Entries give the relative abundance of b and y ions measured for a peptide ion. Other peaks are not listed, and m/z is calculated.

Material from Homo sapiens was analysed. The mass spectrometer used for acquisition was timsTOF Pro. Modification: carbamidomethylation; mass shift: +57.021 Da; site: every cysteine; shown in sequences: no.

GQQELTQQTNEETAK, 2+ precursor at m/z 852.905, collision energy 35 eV
314.15 86 b3
319.20 71 y3
443.19 55 b4
556.27 76 b5
657.32 86 b6
691.33 43 y6
785.38 52 b7
792.37 82 y7
913.44 100 b8
920.43 49 y8
1048.49 41 y9
1149.54 72 y10
1391.66 40 y12

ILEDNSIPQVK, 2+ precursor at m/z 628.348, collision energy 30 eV
374.24 14 y3
471.24 15 b4
471.29 100 y4
584.38 41 y5
585.29 21 b5
671.41 12 y6
672.32 17 b6
785.40 30 b7
785.45 18 y7
900.48 28 y8
1029.52 30 y9
1142.61 14 y10

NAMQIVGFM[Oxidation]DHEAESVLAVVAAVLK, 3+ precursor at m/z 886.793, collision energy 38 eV
430.30 31 y4
558.27 45 b5
657.34 77 b6
770.51 57 y8
883.60 50 y9
1051.05 100 y20^2+
1171.62 92 y22^2+

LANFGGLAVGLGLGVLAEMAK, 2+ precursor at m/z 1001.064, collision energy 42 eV
299.17 100 b3
446.24 51 b4
549.27 45 y5
988.55 13 y10
1158.66 7 y12